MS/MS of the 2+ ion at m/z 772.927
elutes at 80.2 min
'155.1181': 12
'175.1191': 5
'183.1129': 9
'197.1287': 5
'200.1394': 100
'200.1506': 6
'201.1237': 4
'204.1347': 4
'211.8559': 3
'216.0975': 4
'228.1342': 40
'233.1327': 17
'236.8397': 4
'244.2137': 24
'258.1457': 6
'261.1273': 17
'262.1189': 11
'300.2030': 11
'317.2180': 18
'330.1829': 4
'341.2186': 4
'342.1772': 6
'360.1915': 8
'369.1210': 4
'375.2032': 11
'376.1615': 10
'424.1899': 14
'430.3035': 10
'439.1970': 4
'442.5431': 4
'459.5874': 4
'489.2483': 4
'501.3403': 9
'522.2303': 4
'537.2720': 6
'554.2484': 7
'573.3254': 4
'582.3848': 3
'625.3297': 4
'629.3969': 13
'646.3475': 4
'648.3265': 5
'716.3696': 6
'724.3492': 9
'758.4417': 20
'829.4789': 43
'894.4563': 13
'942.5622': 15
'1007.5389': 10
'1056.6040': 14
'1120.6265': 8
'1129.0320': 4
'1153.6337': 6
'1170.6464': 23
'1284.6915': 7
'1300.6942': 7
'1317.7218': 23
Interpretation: NIFNNLAEQAIGIK - 0.99
Modifications: none; Formula: C69H113N19O21; Calculated monoisotopic mass: 1543.8358 Da; Matched intensity: 59%; Bond coverage: 10 of 13; Source protein: Vacuolar protein sorting 35, putative (EHI_096520, C4LWG4); Protein positions: 438-451; Protein's organism: Entamoeba histolytica; Neutral mass: 1543.839 Da; Residues whose order the peaks leave open: N1-I2, G12-K14
Ions assigned: {"200.1394": "a2", "829.4789": "y8", "228.1342": "b2", "1317.7218": "y12", "1170.6464": "y11", "758.4417": "y7", "317.2180": "y3", "942.5622": "y9", "1056.6040": "y10", "629.3969": "y6", "375.2032": "b3", "262.1189": "int FN", "430.3035": "y4", "376.1615": "int FNN", "501.3403": "y5", "1300.6942": "y12-NH3", "716.3696": "b6", "1153.6337": "y11-NH3", "342.1772": "int NNL", "489.2483": "b4"}

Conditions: The sample originates from Entamoeba histolytica HM-1:IMSS. The sample: strain: HM-1:IMSS; material: trophozoites; genotype: HA-EhRacM overexpression; treatment: DSP crosslinking; medium: BIS medium; extract: anti-HA co-immunoprecipitation eluate. Digestion protease: trypsin. Source instrument: Orbitrap Fusion Lumos.